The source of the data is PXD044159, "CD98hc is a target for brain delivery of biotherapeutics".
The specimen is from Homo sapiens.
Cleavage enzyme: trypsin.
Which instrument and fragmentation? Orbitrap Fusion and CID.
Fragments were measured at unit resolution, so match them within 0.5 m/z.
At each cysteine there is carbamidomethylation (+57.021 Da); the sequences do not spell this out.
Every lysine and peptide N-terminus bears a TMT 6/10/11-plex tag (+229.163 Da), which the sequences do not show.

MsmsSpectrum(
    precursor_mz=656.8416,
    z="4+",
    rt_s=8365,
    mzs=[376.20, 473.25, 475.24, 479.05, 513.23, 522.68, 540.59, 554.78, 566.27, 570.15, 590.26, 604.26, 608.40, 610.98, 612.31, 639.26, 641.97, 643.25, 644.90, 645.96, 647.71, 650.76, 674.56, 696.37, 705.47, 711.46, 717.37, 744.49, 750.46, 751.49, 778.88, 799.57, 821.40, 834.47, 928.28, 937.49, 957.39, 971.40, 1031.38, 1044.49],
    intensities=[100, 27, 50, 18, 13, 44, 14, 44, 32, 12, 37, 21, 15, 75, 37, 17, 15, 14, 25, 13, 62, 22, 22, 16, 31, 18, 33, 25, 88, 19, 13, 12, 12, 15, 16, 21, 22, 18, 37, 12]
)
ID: AYYENSPQQVFSTEFEVK
Est. probability: 90%
Modified residues: only the fixed ones | Monoisotopic mass: 2623.3212 Da | Intensity explained: 27% | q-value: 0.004 | Protein: Complement C3 (C3, P01024) | Protein positions: 208-225 | Organism: Homo sapiens | Neutral mass: 2623.337 Da
Annotated peaks: {"y1": 376.20, "y2": 475.24, "y3": 604.26, "y8++": 608.40, "b10-H2O++": 696.37, "b10++": 705.47, "b11++": 778.88, "y12++": 834.47, "b14++": 937.49, "b6": 957.39}